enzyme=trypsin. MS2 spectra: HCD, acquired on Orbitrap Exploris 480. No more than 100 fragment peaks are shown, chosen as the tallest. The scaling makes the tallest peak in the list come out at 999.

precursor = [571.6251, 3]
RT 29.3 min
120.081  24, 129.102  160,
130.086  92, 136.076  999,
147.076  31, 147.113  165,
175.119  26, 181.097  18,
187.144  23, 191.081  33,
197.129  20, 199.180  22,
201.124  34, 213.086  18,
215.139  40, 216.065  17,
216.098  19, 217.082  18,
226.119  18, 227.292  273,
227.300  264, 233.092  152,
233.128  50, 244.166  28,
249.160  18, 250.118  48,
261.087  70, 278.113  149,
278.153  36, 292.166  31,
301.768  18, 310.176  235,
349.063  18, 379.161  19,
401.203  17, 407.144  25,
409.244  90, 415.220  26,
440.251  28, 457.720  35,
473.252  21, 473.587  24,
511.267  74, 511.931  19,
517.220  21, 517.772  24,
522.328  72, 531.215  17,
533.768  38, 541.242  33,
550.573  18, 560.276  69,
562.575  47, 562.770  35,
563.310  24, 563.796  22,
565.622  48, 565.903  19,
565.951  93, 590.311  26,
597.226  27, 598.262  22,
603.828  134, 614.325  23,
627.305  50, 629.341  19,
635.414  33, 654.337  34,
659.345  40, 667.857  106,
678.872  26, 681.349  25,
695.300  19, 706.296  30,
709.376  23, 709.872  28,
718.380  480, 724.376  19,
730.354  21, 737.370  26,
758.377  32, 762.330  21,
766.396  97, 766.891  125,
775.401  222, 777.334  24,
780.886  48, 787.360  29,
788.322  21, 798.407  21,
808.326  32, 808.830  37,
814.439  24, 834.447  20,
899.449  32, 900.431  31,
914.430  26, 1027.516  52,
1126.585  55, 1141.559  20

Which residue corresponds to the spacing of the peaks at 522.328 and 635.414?
The separation is 113.086, consistent with leucine or isoleucine (L/I) at residue mass 113.084.

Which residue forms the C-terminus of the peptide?
That is lysine (K).

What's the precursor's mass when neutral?
Take the m/z, subtract 1.00728, multiply what remains by 3, and you get 1711.853 Da.

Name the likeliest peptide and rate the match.
YNTQGRDNELLVYK
Conf.: 0.99

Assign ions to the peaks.
y1 = 147.113, y2 = 310.176, y3 = 409.244, y4 = 522.328, y5 = 635.414, y10 2+ = 603.828, y11 2+ = 667.857, y12 2+ = 718.380, y13 2+ = 775.401, b2 = 278.113, b3 = 379.161, y1-H2O = 129.102, y1-NH3 = 130.086, y2-H2O = 292.166, y2-NH3 2+ = 147.076, y11-NH3 2+ = 659.345, y12-H2O 2+ = 709.376, y12-NH3 2+ = 709.872, y13-H2O 2+ = 766.396, y13-NH3 2+ = 766.891, b2-NH3 = 261.087, b9-NH3 2+ = 531.215, a2 = 250.118, prec-H2O 3+ = 565.622, prec-NH3 3+ = 565.951, int(NT) = 216.098, Imm-Y = 136.076

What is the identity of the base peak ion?
m/z 136.076 is labelled Imm-Y, which refers to the immonium ion of tyrosine.

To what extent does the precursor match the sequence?
m/z calculated: 571.6249. Resulting error: +0.3 ppm.

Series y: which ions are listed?
y1, y2, y3, y4, y5, y10, y11, y12 and y13.

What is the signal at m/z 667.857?
m/z 667.857 corresponds to y11 2+, i.e. the last 11 residues (QGRDNELLVYK), charge 2+.